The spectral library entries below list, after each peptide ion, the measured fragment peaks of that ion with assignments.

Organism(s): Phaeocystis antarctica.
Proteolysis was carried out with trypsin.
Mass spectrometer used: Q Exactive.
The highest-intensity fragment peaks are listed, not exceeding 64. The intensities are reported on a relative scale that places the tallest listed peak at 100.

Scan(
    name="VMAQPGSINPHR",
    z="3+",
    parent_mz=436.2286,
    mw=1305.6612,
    peakList={877.463: (41, "y_8+"), 830.403: 12, 780.408: (23, "y_7+"), 729.349: 31, 724.380: 8, 723.392: (12, "y_6+"), 673.387: 7, 636.351: (7, "y_5+"), 588.789: 8, 555.321: 9, 545.302: 8, 523.274: (26, "y_4+"), 503.738: 8, 494.757: (9, "y_9-NH3++"), 494.255: (7, "y_9-H2O++"), 475.225: 12, 469.239: (14, "int(PGSIN)"), 458.307: 6, 442.240: 9, 439.236: (31, "y_8++"), 430.223: (8, "p-H2O+++"), 417.244: 10, 409.230: (43, "y_3+"), 369.223: 9, 331.143: (8, "int(MAQ)"), 327.202: 7, 288.202: 18, 242.113: (14, "int(PGS)"), 240.133: 7, 235.119: 8, 231.116: (34, "b_2+"), 227.101: 8, 203.121: (76, "a_2+"), 203.084: 7, 200.102: 25, 199.107: 8, 195.089: 12, 185.128: 10, 183.113: 8, 183.076: 21, 175.119: (71, "y_1+"), 175.090: 7, 173.128: 9, 169.097: 6, 167.081: 7, 166.049: 8, 157.133: 15, 155.118: 100, 155.081: 18, 147.113: 12, 143.118: 12, 141.102: 7, 136.076: 17, 130.086: 13, 129.102: 92, 127.087: 8, 120.081: 18, 115.087: 10, 112.087: (8, "R-NH3 immonium"), 110.097: 8, 110.071: (48, "H immonium"), 104.053: (19, "M immonium"), 102.055: 18, 101.071: (35, "Q immonium")}
)
Confidence: high

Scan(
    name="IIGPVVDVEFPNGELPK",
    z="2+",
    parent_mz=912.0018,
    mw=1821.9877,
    peakList={1596.822: (25, "y_15+"), 1442.760: (10, "y_13+"), 1343.680: (64, "y_12+"), 1244.612: (100, "y_11+"), 1129.584: (36, "y_10+"), 1117.601: 12, 1064.498: 10, 1030.520: (65, "y_9+"), 1018.530: 17, 1012.509: (7, "y_9-H2O+"), 992.475: 10, 901.478: (56, "y_8+"), 850.399: 6, 818.416: 17, 787.359: 10, 754.409: (98, "y_7+"), 737.385: (6, "y_7-NH3+"), 696.353: 12, 658.317: 18, 567.311: 6, 543.317: (6, "y_5+"), 511.251: (32, "int(PNGEL)"), 483.256: 5, 468.243: 24, 466.302: 18, 452.325: 7, 438.306: 11, 411.224: (23, "int(PVVD)"), 398.165: (30, "int(PNGE)"), 382.134: 7, 369.175: 7, 367.233: (18, "int(IGPV)"), 357.249: (17, "y_3+"), 353.217: (25, "int(GPVV)"), 344.144: (13, "int(DVE)"), 339.239: (19, "y_3-H2O+"), 325.223: 32, 296.196: (19, "int(PVV)"), 286.140: 7, 284.195: (7, "b_3+"), 269.124: (12, "int(PNG)"), 268.164: (12, "int(IGP)"), 254.149: (80, "int(GPV)"), 249.123: 19, 244.165: (64, "y_2+"), 228.134: 6, 227.175: (11, "b_2+"), 226.154: (45, "y_2-H2O+"), 226.118: 6, 221.128: 22, 212.102: (15, "int(PN)"), 201.123: 11, 199.180: (48, "a_2+"), 197.128: (37, "int(PV)"), 187.071: (7, "int(GE)"), 175.119: 13, 169.133: (50, "int(PV-CO)"), 159.091: 17, 155.081: (68, "int(GP)"), 147.113: (20, "y_1+"), 136.075: 18, 130.086: (7, "y_1-NH3+"), 129.102: (24, "y_1-H2O+"), 127.086: (29, "int(GP-CO)")}
)
Confidence: high

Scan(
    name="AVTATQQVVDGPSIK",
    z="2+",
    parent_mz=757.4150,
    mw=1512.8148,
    peakList={1343.715: (7, "y_13+"), 1296.722: 8, 1242.651: (9, "y_12+"), 1171.614: (29, "y_11+"), 1120.543: 20, 1086.570: 21, 1072.577: 7, 1070.575: (21, "y_10+"), 1062.532: 21, 942.520: (31, "y_9+"), 926.518: 7, 925.501: (19, "y_9-NH3+"), 902.453: 11, 901.450: 9, 814.469: (38, "y_8+"), 799.435: (7, "b_8+"), 715.397: (67, "y_7+"), 685.365: 11, 663.356: (8, "y_13-H2O++"), 616.329: (44, "y_6+"), 551.277: 7, 501.303: (100, "y_5+"), 444.283: (9, "y_4+"), 408.223: 6, 384.186: 8, 343.198: (19, "b_4+"), 339.167: 10, 339.129: 8, 325.187: (21, "b_4-H2O+"), 282.182: 19, 272.160: (34, "b_3+"), 260.197: (7, "y_2+"), 257.125: (6, "int(QQ)"), 256.129: 21, 254.150: (44, "b_3-H2O+"), 244.165: (7, "a_3+"), 239.108: 10, 237.123: 40, 230.114: (24, "int(TQ)"), 228.135: (8, "int(QV)"), 226.119: 9, 216.098: 9, 212.103: (10, "int(TQ-H2O)"), 211.144: 11, 201.123: (8, "int(VT)"), 185.165: 7, 183.149: 26, 183.113: (8, "int(VT-H2O)"), 175.119: 35, 173.093: (38, "int(TA)"), 171.113: (76, "b_2+"), 171.076: 8, 155.081: (10, "int(GP)"), 147.113: (31, "y_1+"), 145.097: (22, "int(TA-CO)"), 143.118: (73, "a_2+"), 143.082: 9, 141.102: 7, 138.066: 7, 136.076: 25, 130.086: (10, "y_1-NH3+"), 129.102: (27, "y_1-H2O+"), 120.081: 8, 110.072: 27}
)
Confidence: high